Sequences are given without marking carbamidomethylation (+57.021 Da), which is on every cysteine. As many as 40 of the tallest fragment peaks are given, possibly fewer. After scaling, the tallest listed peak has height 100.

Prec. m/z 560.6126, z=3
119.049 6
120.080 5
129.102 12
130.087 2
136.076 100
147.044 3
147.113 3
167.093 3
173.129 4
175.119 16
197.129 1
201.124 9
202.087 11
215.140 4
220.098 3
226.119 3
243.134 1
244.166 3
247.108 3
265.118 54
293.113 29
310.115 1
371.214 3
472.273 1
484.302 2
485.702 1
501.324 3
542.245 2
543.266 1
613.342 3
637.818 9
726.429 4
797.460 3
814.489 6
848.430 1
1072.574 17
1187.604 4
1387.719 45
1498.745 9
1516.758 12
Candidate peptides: {"YELSDEEALELGRR": 0.99}
Theoretical neutral mass: 1678.8162 Da
Precursor mass error: -0.2 ppm
Bond coverage: 9 of 13
Source protein: Proteasome subunit beta (BJF96_g2190, A0A2J8DEN8)
Taxon: Verticillium dahliae
Stretches of unproven order: A8-E10, L11-R13
Ion assignments:
175.119,y1
501.324,y4
814.489,y7
472.273,y8++
1072.574,y9
1187.604,y10
637.818,y11++
1387.719,y12
1516.758,y13
293.113,b2
371.214,y3-NH3
484.302,y4-NH3
613.342,y5-NH3
726.429,y6-NH3
797.460,y7-NH3
1498.745,y13-H2O
265.118,a2
173.129,LS-CO internal
201.124,LS internal
215.140,EL-CO internal
243.134,EL internal
136.076,immonium Y

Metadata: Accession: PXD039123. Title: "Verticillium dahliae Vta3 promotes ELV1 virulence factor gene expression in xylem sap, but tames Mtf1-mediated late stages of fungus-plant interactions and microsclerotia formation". The sample is from Verticillium dahliae JR2. Experimental condition: strain: JR2; material: mycelium; medium: potato dextrose medium; time: 5 days growth; extract: GFP-Trap pull-down eluate. The proteins were cleaved with trypsin. The mass spectrometer used for acquisition was Q Exactive HF. Peaks come from MaxQuant's processed lists, in which most multiply charged fragments are given as 1+.